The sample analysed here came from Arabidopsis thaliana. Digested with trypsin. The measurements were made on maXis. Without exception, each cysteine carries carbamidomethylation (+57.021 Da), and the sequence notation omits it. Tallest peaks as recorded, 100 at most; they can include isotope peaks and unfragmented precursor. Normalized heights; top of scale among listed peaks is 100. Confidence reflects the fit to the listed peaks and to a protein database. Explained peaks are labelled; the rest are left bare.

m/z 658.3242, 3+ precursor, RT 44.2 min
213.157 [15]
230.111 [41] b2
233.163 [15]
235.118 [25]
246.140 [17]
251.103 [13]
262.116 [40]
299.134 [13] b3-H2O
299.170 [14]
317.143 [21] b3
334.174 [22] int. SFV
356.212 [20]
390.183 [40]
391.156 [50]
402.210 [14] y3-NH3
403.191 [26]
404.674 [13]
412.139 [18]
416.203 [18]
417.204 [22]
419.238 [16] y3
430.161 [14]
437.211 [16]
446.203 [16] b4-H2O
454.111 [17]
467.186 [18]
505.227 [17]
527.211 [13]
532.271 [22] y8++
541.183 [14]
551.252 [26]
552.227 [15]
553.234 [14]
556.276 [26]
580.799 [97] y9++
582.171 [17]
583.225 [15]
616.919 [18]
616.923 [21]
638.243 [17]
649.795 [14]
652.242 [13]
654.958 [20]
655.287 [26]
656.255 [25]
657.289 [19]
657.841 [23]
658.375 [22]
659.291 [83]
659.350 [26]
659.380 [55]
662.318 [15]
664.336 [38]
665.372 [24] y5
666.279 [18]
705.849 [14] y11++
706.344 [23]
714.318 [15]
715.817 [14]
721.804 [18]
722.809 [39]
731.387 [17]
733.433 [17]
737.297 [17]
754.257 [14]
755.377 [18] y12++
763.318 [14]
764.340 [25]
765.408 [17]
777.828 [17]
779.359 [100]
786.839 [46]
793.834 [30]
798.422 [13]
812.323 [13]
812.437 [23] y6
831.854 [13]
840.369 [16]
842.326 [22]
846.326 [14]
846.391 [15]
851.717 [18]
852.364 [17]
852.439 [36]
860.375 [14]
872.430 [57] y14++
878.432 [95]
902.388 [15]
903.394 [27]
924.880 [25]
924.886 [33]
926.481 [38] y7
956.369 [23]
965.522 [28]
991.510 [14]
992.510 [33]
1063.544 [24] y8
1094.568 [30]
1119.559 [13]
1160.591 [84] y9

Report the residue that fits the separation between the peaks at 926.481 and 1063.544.
For a gap of 137.063, the match is histidine (H), with residue mass 137.059.

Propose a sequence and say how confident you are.
TQSFVSYPHNFFVFPR
Confidence in the match: 90%
Alternatives: none

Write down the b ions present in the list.
b2 and b3.

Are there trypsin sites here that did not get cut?
None.

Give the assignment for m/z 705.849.
m/z 705.849 is assigned as y11++, that is, the last 11 residues (SYPHNFFVFPR), charge 2+.